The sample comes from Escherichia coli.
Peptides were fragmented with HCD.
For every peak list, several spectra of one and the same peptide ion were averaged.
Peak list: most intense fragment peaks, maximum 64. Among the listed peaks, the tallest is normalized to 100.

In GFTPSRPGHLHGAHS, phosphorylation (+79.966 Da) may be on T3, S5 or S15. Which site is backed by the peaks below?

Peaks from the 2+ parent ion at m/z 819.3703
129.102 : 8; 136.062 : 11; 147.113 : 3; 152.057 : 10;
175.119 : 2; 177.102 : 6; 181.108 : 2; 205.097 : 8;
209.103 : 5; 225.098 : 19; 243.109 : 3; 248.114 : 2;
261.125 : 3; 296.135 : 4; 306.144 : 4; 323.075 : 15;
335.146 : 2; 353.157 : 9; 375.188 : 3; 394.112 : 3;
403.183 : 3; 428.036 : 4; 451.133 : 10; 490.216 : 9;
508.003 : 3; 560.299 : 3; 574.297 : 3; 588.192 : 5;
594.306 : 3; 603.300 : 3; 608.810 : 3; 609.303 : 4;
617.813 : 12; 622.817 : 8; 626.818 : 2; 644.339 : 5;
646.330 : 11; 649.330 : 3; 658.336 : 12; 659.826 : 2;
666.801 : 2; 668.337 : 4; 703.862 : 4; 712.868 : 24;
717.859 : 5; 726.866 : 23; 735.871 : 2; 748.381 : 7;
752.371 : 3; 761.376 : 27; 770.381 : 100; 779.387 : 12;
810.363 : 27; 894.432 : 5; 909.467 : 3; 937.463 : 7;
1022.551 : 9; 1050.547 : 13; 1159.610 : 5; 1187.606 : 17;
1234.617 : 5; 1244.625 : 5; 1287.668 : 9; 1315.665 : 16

Take b14²⁺ at 726.866, b11 at 1187.606 and b13 at 1315.665: this evidence fits S15 and not S5. There is a fit between b14²⁺ at 726.866, b11 at 1187.606 and b13 at 1315.665 and S15, and none between b14²⁺ at 726.866, b11 at 1187.606 and b13 at 1315.665 and T3. The modification resides on S15; written in full, GFTPSRPGHLHGAHS[+79.9663].

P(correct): 99%
Identified fragments: a2 at 177.102; internal AH-CO at 181.108; b2 at 205.097; internal AH at 209.103; y2-H3PO4 at 225.098; y3-H3PO4 at 296.135; b3 at 306.144; y2 at 323.075; y4-H3PO4 at 353.157; y3 at 394.112; internal HGAH at 403.183; y4 at 451.133; y5 at 588.192; b11²⁺ at 594.306; y6-H3PO4 at 603.300; y12-H3PO4²⁺ at 617.813; b12²⁺ at 622.817; b6 at 646.330; b13-H2O²⁺ at 649.330; b13²⁺ at 658.336; y12²⁺ at 666.801; y13-H3PO4²⁺ at 668.337; b14-H2O²⁺ at 717.859; b14²⁺ at 726.866; precursor-H3PO4²⁺ at 770.381; precursor-H2O²⁺ at 810.363; y9-H3PO4 at 894.432; a9 at 909.467; b9 at 937.463; a10 at 1022.551; b10 at 1050.547; a11 at 1159.610; b11 at 1187.606; y12-H3PO4 at 1234.617; b12 at 1244.625; a13 at 1287.668; b13 at 1315.665